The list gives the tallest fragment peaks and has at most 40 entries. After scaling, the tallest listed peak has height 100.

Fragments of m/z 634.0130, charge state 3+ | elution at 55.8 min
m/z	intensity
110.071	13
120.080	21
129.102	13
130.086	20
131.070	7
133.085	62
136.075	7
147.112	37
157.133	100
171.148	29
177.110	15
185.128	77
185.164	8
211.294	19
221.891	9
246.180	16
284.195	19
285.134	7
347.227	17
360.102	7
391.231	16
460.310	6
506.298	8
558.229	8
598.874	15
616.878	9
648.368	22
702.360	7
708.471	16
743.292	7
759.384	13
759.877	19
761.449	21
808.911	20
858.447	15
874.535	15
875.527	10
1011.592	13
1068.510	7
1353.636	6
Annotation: 147.11 y1, 246.18 y2, 347.23 y3, 460.31 y4, 648.37 y6, 761.45 y7, 874.54 y8, 1011.59 y9, 506.30 y9^2, 759.38 y13^2, 808.91 y14^2, 858.45 y15^2, 185.13 b2, 284.20 b3, 129.10 y1-18, 130.09 y1-17, 157.13 a2, 285.13 internal FH, 360.10 internal DDQ[Deamidated], 110.07 immonium H, 120.08 immonium F
Candidate peptides:
#1 ALVVDDQ[Deamidated]FHLLGMITVK (confidence 95%)
Elemental formula: C87H142N20O25S
Monoisotopic mass: 1899.0176 Da
Share of listed intensity explained: 64%
Cleavages seen: 11 of 16
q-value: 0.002

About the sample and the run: Peptides were generated by digestion with trypsin. These spectra were measured on Q Exactive HF-X.